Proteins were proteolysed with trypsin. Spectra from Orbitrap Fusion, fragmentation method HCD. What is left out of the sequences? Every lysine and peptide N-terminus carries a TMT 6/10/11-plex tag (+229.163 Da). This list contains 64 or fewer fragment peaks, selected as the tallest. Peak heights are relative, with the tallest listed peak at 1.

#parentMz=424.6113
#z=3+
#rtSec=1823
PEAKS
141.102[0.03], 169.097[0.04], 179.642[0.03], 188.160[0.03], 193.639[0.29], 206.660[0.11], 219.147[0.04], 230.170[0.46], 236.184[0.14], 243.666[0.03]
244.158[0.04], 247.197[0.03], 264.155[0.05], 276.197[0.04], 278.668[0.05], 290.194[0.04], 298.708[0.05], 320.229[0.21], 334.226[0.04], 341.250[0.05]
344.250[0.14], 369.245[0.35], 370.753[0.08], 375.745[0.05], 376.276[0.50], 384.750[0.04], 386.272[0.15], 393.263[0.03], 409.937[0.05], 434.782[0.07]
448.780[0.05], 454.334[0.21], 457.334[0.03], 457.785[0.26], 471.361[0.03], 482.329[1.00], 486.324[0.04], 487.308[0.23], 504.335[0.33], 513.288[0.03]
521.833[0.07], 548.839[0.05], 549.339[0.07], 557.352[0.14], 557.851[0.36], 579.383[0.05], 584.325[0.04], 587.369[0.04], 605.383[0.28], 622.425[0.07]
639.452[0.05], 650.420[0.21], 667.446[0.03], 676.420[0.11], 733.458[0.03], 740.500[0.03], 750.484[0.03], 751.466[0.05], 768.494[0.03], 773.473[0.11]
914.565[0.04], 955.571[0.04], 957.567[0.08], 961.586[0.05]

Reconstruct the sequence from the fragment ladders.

The precursor m/z of 424.6113 at charge 3+ translates to a neutral mass of 1270.812 Da.

With water plus a proton (19.018) as the starting point, the y ladder from the C-terminus reads:
y1 376.276: +357.258 = K(+229.16)
y2 504.335: +128.059 = Q
y3 605.383: +101.048 = T
y4 676.420: +71.037 = A
y5 773.473: +97.053 = P
Gap between the last y ion and the whole peptide (MH+): 498.35 = a gap (could be L/I + R, after taking off the terminal +229.16, in either order)

Start at 1.007 (a proton) and follow the b series from the N-terminus:
b1 386.272: +385.265 = R with the terminal +229.16
b 667.446: +281.174 = a gap (residues unknown)
b 768.494: +101.048 = T
Last b ion to whole peptide (MH+, less water): 485.31 = a gap (could be K(+229.16) + Q, in either order)

From b 386.272, y 773.473 and the neutral mass: 113.08 = L/I

The peptide comes out as RLPATQK, calculated mass 1270.813 Da. The mass differences alone cannot distinguish L from I.

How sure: very high, 99%
Explained peaks:
376.276 y1
504.335 y2
605.383 y3
676.420 y4
773.473 y5
386.272 b1
193.639 b1²⁺
298.708 b3²⁺
667.446 b4
334.226 b4²⁺
768.494 b5
384.750 b5²⁺
448.780 b6²⁺
486.324 y2-H2O
487.308 y2-NH3
244.158 y2-NH3²⁺
587.369 y3-H2O
482.329 b2-NH3
579.383 b3-NH3
290.194 b3-NH3²⁺
650.420 b4-NH3
750.484 b5-H2O
751.466 b5-NH3
375.745 b5-H2O²⁺
471.361 a2
639.452 a4
740.500 a5
141.102 internal-PA-CO
169.097 internal-PA
230.170 tag ion